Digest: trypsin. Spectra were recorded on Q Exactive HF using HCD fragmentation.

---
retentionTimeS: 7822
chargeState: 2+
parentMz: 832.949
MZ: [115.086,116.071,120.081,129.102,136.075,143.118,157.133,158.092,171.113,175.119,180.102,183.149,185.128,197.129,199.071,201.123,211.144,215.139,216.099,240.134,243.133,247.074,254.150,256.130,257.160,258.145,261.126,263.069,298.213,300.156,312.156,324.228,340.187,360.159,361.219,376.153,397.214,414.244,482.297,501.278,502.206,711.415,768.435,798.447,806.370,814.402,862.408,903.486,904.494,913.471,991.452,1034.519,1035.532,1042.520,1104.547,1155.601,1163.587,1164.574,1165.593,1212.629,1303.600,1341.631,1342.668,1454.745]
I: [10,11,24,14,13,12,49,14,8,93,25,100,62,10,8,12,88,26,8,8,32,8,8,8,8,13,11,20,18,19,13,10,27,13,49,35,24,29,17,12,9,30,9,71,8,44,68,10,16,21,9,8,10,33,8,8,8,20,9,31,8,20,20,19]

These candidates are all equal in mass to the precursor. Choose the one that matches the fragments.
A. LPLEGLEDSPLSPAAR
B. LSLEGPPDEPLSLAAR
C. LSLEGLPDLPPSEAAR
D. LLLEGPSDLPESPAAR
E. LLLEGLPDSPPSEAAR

LPLEGLEDSPLSPAAR, candidate A. Ion matches (b and y): 12 for A, 2 for B, 2 for C, 4 for D and 2 for E.

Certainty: 0.99
Annotation:
y1-NH3	158.092
y1	175.119
a2	183.149
b2	211.144
internal PAA	240.134
internal SPA	256.130
internal LEG	300.156
b3	324.228
internal PLE	340.187
y4-NH3	397.214
y4	414.244
y5	501.278
y7	711.415
y8	798.447
y9	913.471
y10	1042.520
y11	1155.601
y12	1212.629
y14	1454.745
Probable co-eluting peptide: AILM(+15.99)DLEPGTMDSVR, 2+, precursor 832.41. Ions: b2 185.128, b3 298.213, y3 361.219, y8 862.408, y9 991.452